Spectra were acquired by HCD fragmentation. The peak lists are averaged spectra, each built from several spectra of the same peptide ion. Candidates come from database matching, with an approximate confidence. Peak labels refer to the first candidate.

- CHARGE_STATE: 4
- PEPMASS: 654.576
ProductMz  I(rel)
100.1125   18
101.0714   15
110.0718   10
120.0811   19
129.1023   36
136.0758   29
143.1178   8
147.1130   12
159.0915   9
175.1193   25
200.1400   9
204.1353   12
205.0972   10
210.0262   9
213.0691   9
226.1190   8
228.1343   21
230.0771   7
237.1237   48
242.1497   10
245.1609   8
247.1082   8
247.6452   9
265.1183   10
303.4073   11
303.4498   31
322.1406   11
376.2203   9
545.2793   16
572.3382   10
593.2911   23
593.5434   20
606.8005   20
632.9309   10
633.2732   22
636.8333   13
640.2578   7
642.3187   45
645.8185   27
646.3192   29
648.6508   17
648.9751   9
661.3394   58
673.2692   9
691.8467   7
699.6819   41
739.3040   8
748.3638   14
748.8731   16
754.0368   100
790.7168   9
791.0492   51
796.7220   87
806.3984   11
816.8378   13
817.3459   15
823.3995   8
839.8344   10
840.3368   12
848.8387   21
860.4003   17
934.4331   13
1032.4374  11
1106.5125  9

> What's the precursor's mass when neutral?
2614.275 Da; that is (m/z − 1.00728) times 4.

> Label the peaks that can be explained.
immonium Q (101.0714); immonium Y (136.0758); y1 (175.1193); a3 (200.1400); b3 (228.1343); y3++ (247.6452); y10++ (606.8005); y11++ (642.3187); y17+++ (661.3394); y18+++ (699.6819); y13++ (748.8731); y19+++ (754.0368); y20+++ (796.7220)

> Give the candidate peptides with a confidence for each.
GGIQYDTRLDNVATSNSSIEYRR (confident, 99%)

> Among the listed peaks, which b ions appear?
b3.